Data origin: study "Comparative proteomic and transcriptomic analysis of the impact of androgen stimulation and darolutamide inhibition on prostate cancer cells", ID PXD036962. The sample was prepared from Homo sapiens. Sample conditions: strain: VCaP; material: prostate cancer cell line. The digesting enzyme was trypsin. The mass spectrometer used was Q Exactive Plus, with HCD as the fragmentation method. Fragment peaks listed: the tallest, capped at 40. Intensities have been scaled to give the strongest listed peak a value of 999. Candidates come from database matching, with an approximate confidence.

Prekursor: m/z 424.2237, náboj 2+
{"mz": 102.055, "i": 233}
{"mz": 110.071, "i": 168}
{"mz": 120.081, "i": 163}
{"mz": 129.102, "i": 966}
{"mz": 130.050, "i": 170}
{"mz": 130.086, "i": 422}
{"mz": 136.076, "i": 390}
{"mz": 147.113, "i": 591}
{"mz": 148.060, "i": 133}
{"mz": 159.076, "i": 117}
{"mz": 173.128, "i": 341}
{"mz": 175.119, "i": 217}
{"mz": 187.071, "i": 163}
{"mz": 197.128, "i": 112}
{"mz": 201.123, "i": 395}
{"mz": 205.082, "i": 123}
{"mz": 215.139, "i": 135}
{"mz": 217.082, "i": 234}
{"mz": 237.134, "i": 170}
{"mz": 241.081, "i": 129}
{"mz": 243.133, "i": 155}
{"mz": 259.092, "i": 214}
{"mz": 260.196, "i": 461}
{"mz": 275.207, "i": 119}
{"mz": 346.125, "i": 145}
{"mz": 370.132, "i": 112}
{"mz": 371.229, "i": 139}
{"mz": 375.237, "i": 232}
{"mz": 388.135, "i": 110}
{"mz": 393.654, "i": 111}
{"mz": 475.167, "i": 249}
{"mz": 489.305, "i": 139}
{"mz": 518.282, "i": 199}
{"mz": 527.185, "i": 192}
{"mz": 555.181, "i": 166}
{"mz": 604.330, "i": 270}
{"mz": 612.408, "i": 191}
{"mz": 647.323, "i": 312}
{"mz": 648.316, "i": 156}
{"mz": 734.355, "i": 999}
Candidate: LSEEELK, weak or ISEEEIK, weak
The sequence fits with Ile and with Leu.
Precursor neutral mass: 846.433 Da
Peak labels (top candidate):
147.113 → y1 +K
260.196 → y2 +L
518.282 → y4 +EE
647.323 → y5 +E
734.355 → y6 +S
201.123 → b2 +LS
129.102 → y1-H2O
130.086 → y1-NH3
371.229 → y3-H2O
173.128 → a2
346.125 → int(SEE)
388.135 → int(EEE)
475.167 → int(SEEE)
102.055 → immonium E